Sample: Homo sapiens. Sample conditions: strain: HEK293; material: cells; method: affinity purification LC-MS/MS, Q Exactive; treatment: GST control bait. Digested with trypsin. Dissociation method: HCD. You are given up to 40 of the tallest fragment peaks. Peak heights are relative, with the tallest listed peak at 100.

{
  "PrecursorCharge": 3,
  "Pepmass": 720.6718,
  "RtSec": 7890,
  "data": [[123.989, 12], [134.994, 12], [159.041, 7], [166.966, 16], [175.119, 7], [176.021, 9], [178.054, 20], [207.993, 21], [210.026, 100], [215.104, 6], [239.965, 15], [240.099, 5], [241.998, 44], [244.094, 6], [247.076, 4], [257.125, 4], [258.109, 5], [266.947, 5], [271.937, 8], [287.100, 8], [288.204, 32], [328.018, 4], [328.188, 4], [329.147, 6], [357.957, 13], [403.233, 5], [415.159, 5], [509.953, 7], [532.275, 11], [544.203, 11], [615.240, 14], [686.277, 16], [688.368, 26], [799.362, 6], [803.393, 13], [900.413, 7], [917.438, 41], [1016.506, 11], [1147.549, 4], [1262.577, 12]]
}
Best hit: [+43.0058]-DQQEAALVDMVNDGVEDLR
Reliability: 99%
Other possibilities: none
Mods: carbamylation on the N-terminus
Elemental formula: C87H142N26O36S
Precursor error: +6.2 ppm
From protein: Glutathione S-transferase P (GSTP1, P09211)
Location: 83-101
Taxon: Homo sapiens
Fragment matches: {"917.438": "y8", "288.204": "y2", "688.368": "y6", "686.277": "b6", "615.240": "b5", "803.393": "y7", "1262.577": "y11", "532.275": "y4", "1016.506": "y9", "544.203": "b4", "287.100": "b2", "900.413": "y8-NH3", "175.119": "y1", "159.041": "b1", "799.362": "b7", "215.104": "int. VD", "329.147": "int. QEA", "415.159": "b3", "403.233": "y3", "258.109": "int. QE", "240.099": "int. QE-H2O", "328.188": "int. LVD", "247.076": "int. DM", "1147.549": "y10", "257.125": "int. QQ"}